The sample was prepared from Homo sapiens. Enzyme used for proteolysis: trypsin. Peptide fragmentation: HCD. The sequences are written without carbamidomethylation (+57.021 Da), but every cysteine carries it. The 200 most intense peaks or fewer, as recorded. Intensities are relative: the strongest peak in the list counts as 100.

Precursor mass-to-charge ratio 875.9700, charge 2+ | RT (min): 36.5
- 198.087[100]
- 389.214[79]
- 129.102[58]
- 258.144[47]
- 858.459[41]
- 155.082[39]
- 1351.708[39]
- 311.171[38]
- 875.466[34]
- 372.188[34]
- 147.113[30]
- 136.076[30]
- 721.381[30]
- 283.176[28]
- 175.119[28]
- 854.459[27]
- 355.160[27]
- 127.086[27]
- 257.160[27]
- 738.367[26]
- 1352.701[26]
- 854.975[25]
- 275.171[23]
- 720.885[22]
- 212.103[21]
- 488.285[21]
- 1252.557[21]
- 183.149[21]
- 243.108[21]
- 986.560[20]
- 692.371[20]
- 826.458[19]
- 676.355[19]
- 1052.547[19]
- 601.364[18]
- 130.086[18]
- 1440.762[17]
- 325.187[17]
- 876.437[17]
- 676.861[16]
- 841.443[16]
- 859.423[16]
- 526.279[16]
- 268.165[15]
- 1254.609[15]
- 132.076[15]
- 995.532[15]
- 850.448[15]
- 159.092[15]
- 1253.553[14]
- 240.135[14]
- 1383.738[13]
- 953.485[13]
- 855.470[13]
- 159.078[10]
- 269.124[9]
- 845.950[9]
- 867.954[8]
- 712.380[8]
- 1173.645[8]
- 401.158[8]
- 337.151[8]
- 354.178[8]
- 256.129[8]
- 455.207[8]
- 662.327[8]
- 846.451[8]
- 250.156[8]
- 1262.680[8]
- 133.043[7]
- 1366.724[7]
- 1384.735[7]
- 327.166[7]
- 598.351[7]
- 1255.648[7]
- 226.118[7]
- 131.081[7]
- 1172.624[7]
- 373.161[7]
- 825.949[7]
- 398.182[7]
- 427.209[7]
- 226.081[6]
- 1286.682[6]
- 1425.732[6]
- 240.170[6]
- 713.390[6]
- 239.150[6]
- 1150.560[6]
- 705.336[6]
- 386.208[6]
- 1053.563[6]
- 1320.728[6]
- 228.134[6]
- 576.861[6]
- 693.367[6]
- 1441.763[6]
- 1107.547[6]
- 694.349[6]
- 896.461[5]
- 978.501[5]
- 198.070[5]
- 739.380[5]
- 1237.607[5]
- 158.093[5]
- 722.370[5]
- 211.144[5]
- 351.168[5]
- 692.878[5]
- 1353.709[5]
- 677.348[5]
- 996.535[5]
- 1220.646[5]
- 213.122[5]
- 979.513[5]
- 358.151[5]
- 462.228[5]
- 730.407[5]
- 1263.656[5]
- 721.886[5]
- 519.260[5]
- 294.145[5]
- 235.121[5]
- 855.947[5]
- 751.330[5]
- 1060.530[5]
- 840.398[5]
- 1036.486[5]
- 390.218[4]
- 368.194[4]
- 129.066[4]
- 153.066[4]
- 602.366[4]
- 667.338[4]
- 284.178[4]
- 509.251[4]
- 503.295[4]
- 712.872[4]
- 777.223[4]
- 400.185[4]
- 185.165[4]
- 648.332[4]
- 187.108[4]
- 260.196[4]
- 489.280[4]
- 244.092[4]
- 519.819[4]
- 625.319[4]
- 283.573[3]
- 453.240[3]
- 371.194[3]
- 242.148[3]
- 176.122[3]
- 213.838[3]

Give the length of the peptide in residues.
Number of residues: 15.

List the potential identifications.
[Carbamyl]-GPLGPNWKQELVNQK
Confidence: high, 99%

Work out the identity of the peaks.
129.102 y1-18; 130.086 y1-17; 147.113 y1; 159.092 imm. W; 198.087 b2; 257.160 y2-18; 258.144 y2-17; 268.165 internal-PLG; 269.124 internal-GPN; 275.171 y2; 283.176 a3; 284.178 a3+i; 311.171 b3; 368.194 b4; 371.194 internal-QEL; 372.188 y3-17; 389.214 y3; 390.218 y3+i; 398.182 internal-PNW; 488.285 y4; 526.279 internal-PNWK; 601.364 y5; 602.366 y5+i; 692.371 y11(2+); 692.878 y11(2+)+i; 720.885 y12(2+); 721.381 y12(2+)+i; 721.886 y12(2+)+2i; 730.407 y6; 825.949 y14(2+); 841.443 y7-17; 858.459 y7; 986.560 y8; 1150.560 b10; 1263.656 b11; 1286.682 y10; 1383.738 y11; 1384.735 y11+i; 1440.762 y12; 1441.763 y12+i

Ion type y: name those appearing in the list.
y1, y2, y3, y4, y5, y6, y7, y8, y10, y11, y12 and y14.

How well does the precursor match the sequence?
Calculation gives m/z 875.9654, hence an error of +5.3 ppm.

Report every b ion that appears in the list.
b2, b3, b4, b10 and b11.